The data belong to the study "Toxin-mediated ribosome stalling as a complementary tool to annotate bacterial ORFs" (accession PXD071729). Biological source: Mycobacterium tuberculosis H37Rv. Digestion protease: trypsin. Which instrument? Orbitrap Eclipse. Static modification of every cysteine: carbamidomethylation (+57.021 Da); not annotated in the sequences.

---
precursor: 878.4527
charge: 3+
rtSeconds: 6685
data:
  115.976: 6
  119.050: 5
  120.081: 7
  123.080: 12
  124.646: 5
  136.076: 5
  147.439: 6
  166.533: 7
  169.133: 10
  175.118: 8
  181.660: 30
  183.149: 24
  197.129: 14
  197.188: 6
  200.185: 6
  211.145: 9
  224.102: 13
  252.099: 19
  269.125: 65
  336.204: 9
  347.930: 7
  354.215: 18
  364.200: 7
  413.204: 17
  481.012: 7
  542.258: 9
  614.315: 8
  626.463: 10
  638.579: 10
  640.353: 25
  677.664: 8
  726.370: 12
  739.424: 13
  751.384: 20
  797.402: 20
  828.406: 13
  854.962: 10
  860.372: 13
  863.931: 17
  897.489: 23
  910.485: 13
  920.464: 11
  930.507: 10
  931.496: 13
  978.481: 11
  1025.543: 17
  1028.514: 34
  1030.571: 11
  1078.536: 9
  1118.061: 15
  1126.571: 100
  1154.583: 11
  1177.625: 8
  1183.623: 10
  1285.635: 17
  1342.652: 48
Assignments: y21 2+ (1126.571); b3 (269.125); y12 (1342.652); y19 2+ (1028.514); y5 (640.353); internal PL-CO (183.149); y8 (897.489); b3-NH3 (252.099); y9 (1025.543); y16 2+ (863.931); y11 (1285.635); internal PVTD (413.204); y21-NH3 2+ (1118.061); internal PV (197.129); y6 (739.424); y15 2+ (828.406); y10 (1154.583); y17 2+ (920.464); internal PV-CO (169.133); internal PL (211.145); y1 (175.118); b4-H2O (364.200)
Suggested sequence: NGPLPVTDLAEAIGMEQSAVSHQLR
Estimated confidence: 99%
Competing matches: n/a
Elemental formula: C112H185N33O38S
Calculated monoisotopic mass: 2632.3279 Da
Intensity explained: 60%
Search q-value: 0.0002
Organism: Mycobacterium tuberculosis
Measured neutral mass: 2632.336 Da
Order not shown by the fragments: N1-P3, P5-V6, T7-D8, E11-I13, S18-A19, S21-L24